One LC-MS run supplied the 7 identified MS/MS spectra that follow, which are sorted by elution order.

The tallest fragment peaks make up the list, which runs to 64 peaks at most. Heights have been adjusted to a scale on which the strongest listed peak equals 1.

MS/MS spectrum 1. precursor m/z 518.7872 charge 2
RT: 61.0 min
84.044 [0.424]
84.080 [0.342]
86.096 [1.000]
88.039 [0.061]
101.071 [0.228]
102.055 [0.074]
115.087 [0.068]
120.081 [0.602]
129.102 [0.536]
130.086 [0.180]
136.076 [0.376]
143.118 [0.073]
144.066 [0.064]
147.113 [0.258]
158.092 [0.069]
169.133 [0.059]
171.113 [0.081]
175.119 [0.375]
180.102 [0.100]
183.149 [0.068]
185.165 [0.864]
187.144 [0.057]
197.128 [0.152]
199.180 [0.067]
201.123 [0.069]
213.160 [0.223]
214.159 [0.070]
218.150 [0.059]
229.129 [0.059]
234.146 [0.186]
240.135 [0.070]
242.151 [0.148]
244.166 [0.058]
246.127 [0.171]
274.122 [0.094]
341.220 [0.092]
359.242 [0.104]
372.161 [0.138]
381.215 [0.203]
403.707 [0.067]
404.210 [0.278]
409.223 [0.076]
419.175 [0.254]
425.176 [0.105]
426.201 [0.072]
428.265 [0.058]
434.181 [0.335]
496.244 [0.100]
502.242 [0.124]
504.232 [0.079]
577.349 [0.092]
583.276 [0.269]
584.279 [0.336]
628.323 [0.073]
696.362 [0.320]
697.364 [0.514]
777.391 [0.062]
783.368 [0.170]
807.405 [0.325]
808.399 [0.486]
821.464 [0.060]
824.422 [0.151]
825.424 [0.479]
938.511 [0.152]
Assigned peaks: 147.113 = y(1) +K, 234.146 = y(2) +S, 381.215 = y(3) +F, 496.244 = y(4) +D, 583.276 = y(5) +S, 696.362 = y(6) +L, 824.422 = y(7) +Q, 213.160 = b(2) +VL, 341.220 = b(3) +Q, 129.102 = y(1)-18, 130.086 = y(1)-17, 807.405 = y(7)-17, 403.707 = y(7)-18^2+, 185.165 = a(2), 84.044 = Imm-Q-17, 84.080 = Imm-K-17, 86.096 = Imm-L/I, 88.039 = Imm-D, 101.071 = Imm-Q, 120.081 = Imm-F
Ranking: {"VLQLSDFSK": 0.99}

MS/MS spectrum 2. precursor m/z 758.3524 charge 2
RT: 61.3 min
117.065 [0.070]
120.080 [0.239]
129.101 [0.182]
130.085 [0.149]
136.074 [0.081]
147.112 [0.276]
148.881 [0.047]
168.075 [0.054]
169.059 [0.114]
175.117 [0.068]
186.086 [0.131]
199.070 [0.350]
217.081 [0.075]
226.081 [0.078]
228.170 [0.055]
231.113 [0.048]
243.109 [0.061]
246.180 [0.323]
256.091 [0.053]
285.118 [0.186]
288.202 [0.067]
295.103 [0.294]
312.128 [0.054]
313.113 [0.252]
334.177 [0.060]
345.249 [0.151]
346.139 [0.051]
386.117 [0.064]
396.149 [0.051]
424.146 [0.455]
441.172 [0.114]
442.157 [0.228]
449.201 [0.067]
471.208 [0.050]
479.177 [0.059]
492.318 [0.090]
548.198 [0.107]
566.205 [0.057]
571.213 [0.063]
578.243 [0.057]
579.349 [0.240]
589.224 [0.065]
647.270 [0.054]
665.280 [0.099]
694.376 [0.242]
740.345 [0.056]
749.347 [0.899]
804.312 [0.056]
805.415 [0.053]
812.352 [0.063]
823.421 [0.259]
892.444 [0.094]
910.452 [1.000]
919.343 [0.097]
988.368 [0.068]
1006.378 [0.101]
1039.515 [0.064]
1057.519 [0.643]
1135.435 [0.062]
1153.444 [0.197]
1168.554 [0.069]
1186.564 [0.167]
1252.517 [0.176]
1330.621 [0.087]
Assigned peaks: 147.112 = y(1) +K, 246.180 = y(2) +V, 345.249 = y(3) +V, 492.318 = y(4) +F, 579.349 = y(5) +S, 694.376 = y(6) +D, 823.421 = y(7) +E, 910.452 = y(8) +S, 1057.519 = y(9) +F, 1186.564 = y(10) +E, 1330.621 = y(12) +GS, 186.086 = b(2) +QG, 243.109 = b(3) +G, 129.101 = y(1)-18, 130.085 = y(1)-17, 228.170 = y(2)-18, 805.415 = y(7)-18, 892.444 = y(8)-18, 1039.515 = y(9)-18, 1168.554 = y(10)-18, 168.075 = b(2)-18, 169.059 = b(2)-17, 226.081 = b(3)-17, 312.128 = b(4)-18, 313.113 = b(4)-17, 441.172 = b(5)-18, 442.157 = b(5)-17, 589.224 = b(6)-17, 804.312 = b(8)-18, 919.343 = b(9)-18, 1006.378 = b(10)-18, 1153.444 = b(11)-18, 1252.517 = b(12)-18, 749.347 = parent-18^2+, 199.070 = int. SE-18, 217.081 = int. SE, 334.177 = int. SFV, 449.201 = int. DSFV, 479.177 = int. FSED, 120.080 = Imm-F
Ranking: {"QGGSEFSEDSFVVK": 0.99}

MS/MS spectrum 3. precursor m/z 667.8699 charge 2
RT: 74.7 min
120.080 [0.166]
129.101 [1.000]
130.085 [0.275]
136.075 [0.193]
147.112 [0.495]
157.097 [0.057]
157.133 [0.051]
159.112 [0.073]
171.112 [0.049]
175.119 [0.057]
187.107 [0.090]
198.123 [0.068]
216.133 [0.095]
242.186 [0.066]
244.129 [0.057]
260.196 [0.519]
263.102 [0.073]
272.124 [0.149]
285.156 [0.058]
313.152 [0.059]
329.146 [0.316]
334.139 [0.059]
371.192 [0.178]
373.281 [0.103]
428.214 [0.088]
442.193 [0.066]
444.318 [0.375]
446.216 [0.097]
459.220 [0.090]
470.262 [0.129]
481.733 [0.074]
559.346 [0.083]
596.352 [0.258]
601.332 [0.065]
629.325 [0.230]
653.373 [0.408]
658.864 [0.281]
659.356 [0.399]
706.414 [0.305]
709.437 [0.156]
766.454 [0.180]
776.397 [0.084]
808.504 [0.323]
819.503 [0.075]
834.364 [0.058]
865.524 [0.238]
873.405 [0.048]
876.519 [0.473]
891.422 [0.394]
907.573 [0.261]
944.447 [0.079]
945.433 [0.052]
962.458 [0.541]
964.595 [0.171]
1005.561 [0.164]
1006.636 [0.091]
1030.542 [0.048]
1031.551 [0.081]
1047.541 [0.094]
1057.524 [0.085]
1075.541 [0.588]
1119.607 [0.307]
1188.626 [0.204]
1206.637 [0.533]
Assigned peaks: 147.112 = y(1) +K, 260.196 = y(2) +L, 373.281 = y(3) +L, 444.318 = y(4) +A, 559.346 = y(5) +D, 706.414 = y(6) +F, 819.503 = y(7) +I, 876.519 = y(8) +G, 1005.561 = y(9) +E, 1119.607 = y(10) +N, 1206.637 = y(11) +S, 216.133 = b(2) +KS, 459.220 = b(4) +NE, 629.325 = b(6) +GI, 776.397 = b(7) +F, 891.422 = b(8) +D, 446.216 = b(8)^2+, 962.458 = b(9) +A, 481.733 = b(9)^2+, 1075.541 = b(10) +L, 1188.626 = b(11) +L, 129.101 = y(1)-18, 130.085 = y(1)-17, 242.186 = y(2)-18, 198.123 = b(2)-18, 313.152 = b(3)-17, 442.193 = b(4)-17, 873.405 = b(8)-18, 944.447 = b(9)-18, 945.433 = b(9)-17, 1057.524 = b(10)-18, 601.332 = a(6), 1047.541 = a(10), 658.864 = parent-18^2+, 659.356 = parent-17^2+, 171.112 = int. GI, 263.102 = int. FD, 334.139 = int. FDA, 120.080 = Imm-F
Ranking: {"KSNEGIFDALLK": 0.99}

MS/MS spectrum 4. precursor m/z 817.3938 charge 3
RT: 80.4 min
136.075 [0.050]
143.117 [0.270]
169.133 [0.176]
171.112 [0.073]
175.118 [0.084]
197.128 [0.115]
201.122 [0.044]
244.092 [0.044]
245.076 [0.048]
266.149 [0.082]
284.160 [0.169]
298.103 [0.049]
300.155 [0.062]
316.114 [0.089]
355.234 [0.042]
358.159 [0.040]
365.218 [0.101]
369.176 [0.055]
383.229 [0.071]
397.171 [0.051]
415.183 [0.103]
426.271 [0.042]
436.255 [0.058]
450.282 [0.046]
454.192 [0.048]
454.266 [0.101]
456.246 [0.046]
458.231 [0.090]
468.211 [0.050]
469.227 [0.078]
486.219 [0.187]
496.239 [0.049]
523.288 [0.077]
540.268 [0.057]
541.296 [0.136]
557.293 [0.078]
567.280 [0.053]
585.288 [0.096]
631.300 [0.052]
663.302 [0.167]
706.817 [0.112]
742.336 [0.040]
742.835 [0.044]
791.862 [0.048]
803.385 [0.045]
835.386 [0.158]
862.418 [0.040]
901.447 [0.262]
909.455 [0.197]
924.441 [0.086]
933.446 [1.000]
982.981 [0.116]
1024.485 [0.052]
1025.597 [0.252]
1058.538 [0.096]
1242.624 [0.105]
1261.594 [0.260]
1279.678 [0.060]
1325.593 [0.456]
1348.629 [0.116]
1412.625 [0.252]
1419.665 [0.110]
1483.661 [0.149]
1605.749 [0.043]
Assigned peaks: 175.118 = y(1) +R, 450.282 = y(3) +FK, 909.455 = y(7), 1024.485 = y(8) +D, 1325.593 = y(11) +PGM[Oxidation], 663.302 = y(11)^2+, 1412.625 = y(12) +S, 706.817 = y(12)^2+, 1483.661 = y(13) +A, 742.336 = y(13)^2+, 791.862 = y(14)^2+ +V, 835.386 = y(15)^2+ +S, 933.446 = y(17)^2+ +PV, 982.981 = y(18)^2+ +V, 171.112 = b(2) +GL, 300.155 = b(3) +E, 415.183 = b(4) +D, 486.219 = b(5) +A, 585.288 = b(6) +V, 1261.594 = y(11)-64, 631.300 = y(11)-64^2+, 1348.629 = y(12)-64, 1419.665 = y(13)-64, 803.385 = y(15)-64^2+, 901.447 = y(17)-64^2+, 924.441 = y(17)-18^2+, 397.171 = b(4)-18, 468.211 = b(5)-18, 567.280 = b(6)-18, 143.117 = a(2), 557.293 = a(6), 169.133 = int. VP-28, 197.128 = int. VP, 245.076 = int. ED, 266.149 = int. PVS-18, 284.160 = int. PVS, 298.103 = int. EDA-18, 316.114 = int. EDA, 358.159 = int. LED, 383.229 = int. VPVS, 454.266 = int. PVSVA, 541.296 = int. PVSVAS, 742.835 = y(13)^2+ M+1
Ranking: {"GLEDAVPVSVASPGM[Oxidation]DGSWEFKR": 0.99}

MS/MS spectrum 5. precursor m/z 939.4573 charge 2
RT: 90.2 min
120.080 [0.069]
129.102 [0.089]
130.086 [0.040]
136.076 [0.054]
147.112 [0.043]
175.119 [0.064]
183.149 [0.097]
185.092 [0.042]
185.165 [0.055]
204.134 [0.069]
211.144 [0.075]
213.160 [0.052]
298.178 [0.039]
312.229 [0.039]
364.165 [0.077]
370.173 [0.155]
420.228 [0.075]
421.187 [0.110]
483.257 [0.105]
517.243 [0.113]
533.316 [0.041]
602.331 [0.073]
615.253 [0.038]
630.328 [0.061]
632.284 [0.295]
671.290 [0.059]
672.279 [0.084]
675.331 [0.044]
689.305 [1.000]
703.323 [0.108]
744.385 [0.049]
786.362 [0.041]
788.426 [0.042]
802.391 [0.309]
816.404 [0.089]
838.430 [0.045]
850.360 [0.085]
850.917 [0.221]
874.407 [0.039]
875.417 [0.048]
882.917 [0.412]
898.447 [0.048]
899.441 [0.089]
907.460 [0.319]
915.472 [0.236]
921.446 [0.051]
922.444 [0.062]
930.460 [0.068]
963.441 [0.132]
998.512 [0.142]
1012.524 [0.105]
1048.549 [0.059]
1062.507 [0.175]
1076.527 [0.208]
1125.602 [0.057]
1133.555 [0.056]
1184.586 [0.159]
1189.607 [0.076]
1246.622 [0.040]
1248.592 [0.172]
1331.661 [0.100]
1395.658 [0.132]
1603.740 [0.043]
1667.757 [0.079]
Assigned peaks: 147.112 = y(1) +K, 204.134 = y(2) +G, 364.165 = y(3) +C[Carbamidomethyl], 421.187 = y(4) +G, 632.284 = y(6) +PN, 689.305 = y(7) +G, 802.391 = y(8) +L, 915.472 = y(9) +L, 1062.507 = y(10) +M[Oxidation], 1248.592 = y(11) +W, 1395.658 = y(12) +F, 1667.757 = y(15) +SGQ, 882.917 = y(16)^2+ +P, 211.144 = b(2) +IP, 298.178 = b(3) +S, 483.257 = b(5) +GQ, 630.328 = b(6) +F, 816.404 = b(7) +W, 963.441 = b(8) +M[Oxidation], 1076.527 = b(9) +L, 1189.607 = b(10) +L, 1246.622 = b(11) +G, 129.102 = y(1)-18, 130.086 = y(1)-17, 615.253 = y(6)-17, 672.279 = y(7)-17, 898.447 = y(9)-17, 998.512 = y(10)-64, 1184.586 = y(11)-64, 1331.661 = y(12)-64, 850.917 = y(16)-64^2+, 874.407 = y(16)-17^2+, 899.441 = b(8)-64, 1012.524 = b(9)-64, 183.149 = a(2), 602.331 = a(6), 907.460 = parent-64^2+, 930.460 = parent-18^2+, 185.092 = int. PS, 370.173 = int. PSGQ, 517.243 = int. PSGQF, 703.323 = int. PSGQFW, 120.080 = Imm-F
Ranking: {"IPSGQFWM[Oxidation]LLGPNGC[Carbamidomethyl]GK": 0.99}

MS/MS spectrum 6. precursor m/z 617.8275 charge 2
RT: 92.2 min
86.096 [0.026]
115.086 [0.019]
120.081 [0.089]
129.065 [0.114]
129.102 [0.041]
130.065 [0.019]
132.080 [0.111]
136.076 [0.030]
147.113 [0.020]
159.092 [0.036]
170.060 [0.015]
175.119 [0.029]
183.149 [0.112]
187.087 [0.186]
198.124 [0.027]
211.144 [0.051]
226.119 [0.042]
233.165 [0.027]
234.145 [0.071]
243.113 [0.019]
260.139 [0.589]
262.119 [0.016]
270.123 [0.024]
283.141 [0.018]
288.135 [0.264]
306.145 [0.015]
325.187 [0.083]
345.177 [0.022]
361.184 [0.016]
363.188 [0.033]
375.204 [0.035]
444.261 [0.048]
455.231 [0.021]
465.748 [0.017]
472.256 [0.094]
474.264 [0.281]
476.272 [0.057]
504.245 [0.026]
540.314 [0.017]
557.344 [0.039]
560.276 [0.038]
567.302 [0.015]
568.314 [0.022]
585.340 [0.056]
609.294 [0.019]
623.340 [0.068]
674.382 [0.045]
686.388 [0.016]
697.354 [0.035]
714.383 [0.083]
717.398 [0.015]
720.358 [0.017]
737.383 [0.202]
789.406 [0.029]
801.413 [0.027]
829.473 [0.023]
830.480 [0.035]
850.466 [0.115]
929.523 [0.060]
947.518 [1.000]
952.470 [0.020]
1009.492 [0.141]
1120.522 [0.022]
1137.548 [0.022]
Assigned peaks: 147.113 = y(1) +K, 234.145 = y(2) +S, 363.188 = y(3) +E, 476.272 = y(4) +L, 623.340 = y(5) +F, 737.383 = y(6) +N, 850.466 = y(7) +L, 947.518 = y(8) +P, 474.264 = y(8)^2+, 567.302 = y(9)^2+ +W, 288.135 = b(2) +TW, 129.102 = y(1)-18, 345.177 = y(3)-18, 720.358 = y(6)-17, 465.748 = y(8)-17^2+, 270.123 = b(2)-18, 260.139 = a(2), 183.149 = int. PL-28, 211.144 = int. PL, 262.119 = int. NF, 325.187 = int. PLN, 375.204 = int. LNF, 472.256 = int. PLNF, 504.245 = int. NFLE, 585.340 = int. PLNFL, 714.383 = int. PLNFLE, 86.096 = Imm-L/I, 120.081 = Imm-F, 159.092 = Imm-W
Ranking: {"TWPLNFLESK": 0.99}

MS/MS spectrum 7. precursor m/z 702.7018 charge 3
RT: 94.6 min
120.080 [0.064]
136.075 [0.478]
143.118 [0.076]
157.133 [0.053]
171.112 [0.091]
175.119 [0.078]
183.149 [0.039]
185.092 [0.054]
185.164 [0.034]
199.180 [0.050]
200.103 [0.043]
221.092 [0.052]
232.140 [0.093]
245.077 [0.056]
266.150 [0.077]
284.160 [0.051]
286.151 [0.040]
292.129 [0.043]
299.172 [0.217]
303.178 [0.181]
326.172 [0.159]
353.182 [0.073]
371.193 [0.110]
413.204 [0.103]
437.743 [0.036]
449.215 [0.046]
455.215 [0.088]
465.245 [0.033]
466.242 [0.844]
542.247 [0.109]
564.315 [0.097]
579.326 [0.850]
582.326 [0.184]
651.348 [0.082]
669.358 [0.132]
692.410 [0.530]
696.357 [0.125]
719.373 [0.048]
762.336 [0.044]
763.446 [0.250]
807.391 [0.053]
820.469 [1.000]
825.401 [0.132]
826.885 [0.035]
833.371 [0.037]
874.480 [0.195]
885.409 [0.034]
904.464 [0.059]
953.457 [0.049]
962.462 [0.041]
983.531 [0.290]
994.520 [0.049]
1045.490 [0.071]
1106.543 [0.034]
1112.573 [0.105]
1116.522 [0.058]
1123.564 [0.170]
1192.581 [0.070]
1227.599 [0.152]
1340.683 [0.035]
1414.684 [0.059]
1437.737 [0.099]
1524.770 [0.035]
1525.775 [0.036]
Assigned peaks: 175.119 = y(1) +R, 232.140 = y(2) +G, 303.178 = y(3) +A, 466.242 = y(4) +Y, 579.326 = y(5) +I, 692.410 = y(6) +L, 763.446 = y(7) +A, 820.469 = y(8) +G, 983.531 = y(9) +Y, 1112.573 = y(10) +E, 1227.599 = y(11) +D, 1340.683 = y(12) +L, 1437.737 = y(13) +P, 719.373 = y(13)^2+, 1524.770 = y(14) +S, 904.464 = y(17)^2+ +PSV, 171.112 = b(2) +VA, 299.172 = b(3) +Q, 582.326 = b(6) +PSV, 669.358 = b(7) +S, 994.520 = b(10) +PLD, 1123.564 = b(11) +E, 1414.684 = b(14) +YGA, 286.151 = y(3)-17, 449.215 = y(4)-17, 465.245 = b(5)-18, 564.315 = b(6)-18, 651.348 = b(7)-18, 1106.543 = b(11)-17, 143.118 = a(2), 185.092 = int. PS, 200.103 = int. AQ, 221.092 = int. YG, 245.077 = int. DE, 266.150 = int. PSV-18, 284.160 = int. PSV, 292.129 = int. YGA, 326.172 = int. PLD, 371.193 = int. PSVS, 413.204 = int. SPLD, 455.215 = int. PLDE, 136.075 = Imm-Y, 1525.775 = y(14) M+1
Ranking: {"VAQPSVSPLDEYGALIYAGR": 0.99}

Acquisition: Material from Lathyrus oleraceus was analysed. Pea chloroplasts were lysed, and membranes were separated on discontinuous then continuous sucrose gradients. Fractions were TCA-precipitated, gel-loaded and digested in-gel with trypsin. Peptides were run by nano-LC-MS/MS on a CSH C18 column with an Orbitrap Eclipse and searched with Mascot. Conditions of this sample: material: chloroplast membrane fraction; extract: sucrose gradient membrane fraction, in-gel tryptic digest. The proteins had been digested by trypsin. Source instrument: Orbitrap Eclipse.